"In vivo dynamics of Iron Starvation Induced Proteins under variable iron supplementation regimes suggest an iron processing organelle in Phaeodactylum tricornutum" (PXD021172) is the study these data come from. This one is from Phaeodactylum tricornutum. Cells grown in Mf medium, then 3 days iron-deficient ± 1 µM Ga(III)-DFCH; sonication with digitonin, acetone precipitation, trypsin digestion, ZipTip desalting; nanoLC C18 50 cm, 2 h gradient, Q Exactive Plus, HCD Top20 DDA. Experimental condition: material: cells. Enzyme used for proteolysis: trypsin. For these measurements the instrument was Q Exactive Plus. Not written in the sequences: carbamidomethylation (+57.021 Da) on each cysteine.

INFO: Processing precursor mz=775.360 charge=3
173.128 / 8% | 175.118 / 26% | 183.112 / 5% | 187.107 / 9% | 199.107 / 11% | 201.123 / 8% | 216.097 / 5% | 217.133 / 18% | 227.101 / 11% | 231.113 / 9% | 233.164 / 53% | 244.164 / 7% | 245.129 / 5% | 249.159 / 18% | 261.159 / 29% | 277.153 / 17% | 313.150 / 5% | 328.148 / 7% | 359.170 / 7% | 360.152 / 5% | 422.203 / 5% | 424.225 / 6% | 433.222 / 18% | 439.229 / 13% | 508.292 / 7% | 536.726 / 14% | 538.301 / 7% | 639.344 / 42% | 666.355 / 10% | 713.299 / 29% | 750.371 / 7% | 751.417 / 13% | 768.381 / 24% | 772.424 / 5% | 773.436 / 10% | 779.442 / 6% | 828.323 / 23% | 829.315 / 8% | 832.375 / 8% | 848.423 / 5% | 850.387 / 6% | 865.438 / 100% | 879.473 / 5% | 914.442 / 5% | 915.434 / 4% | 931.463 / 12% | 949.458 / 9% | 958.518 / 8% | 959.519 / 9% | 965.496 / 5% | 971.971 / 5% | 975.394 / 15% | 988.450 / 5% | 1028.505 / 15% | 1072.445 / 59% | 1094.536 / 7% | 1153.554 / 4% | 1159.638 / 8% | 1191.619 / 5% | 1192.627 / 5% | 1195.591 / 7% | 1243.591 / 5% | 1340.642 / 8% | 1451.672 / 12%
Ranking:
1. DVGKYDATVFGVPFDGGCTYR: 90%
Modified residues: only the fixed ones; Formula: C104H150N26O33S; Calculated monoisotopic mass: 2323.0579 Da; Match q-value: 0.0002; Protein's organism: Phaeodactylum tricornutum; Neutral mass: 2323.058 Da
Fragment ions: 175.12 [y1] | 439.23 [y3] | 713.30 [y6] | 828.32 [y7] | 975.39 [y8] | 1072.45 [y9] | 536.73 [y9++] | 850.39 [b8] | 949.46 [b9] | 1153.55 [b11] | 422.20 [y3-NH3] | 832.38 [b8-H2O] | 187.11 [a2] | 360.15 [internal PFD]